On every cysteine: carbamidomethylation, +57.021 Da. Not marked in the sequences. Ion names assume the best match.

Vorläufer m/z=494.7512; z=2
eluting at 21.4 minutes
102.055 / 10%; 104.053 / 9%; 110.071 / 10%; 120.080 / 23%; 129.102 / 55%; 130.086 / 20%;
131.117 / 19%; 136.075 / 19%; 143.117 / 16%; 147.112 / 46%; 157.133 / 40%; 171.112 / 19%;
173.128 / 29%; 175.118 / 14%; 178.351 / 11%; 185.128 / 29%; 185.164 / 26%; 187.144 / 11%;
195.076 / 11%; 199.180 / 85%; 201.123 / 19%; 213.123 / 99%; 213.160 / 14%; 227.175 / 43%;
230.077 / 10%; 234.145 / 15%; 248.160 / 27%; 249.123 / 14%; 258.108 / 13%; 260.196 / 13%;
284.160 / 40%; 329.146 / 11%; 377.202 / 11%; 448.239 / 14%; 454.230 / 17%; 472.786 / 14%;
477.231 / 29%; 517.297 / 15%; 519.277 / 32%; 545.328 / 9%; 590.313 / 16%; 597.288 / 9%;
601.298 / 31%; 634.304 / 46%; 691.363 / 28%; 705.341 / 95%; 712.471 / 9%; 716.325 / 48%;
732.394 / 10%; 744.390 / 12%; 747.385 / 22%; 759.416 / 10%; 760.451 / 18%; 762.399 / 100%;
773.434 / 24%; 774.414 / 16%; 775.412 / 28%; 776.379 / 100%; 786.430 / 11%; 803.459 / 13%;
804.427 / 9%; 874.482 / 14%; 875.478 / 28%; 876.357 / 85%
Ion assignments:
  102.055 immonium E
  129.102 y1-H2O+
  130.086 y1-NH3+
  147.112 y1+
  230.077 b2+
  260.196 y2+
  517.297 y5+
  759.416 y7+
Peptide matches:
#1 NDEIAADLK 60%

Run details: The sample comes from Arabidopsis thaliana. Conditions of this sample: material: whole seedlings; time: 11 days old. Digestion was done with trypsin. Which instrument and fragmentation? Orbitrap Fusion Lumos and HCD.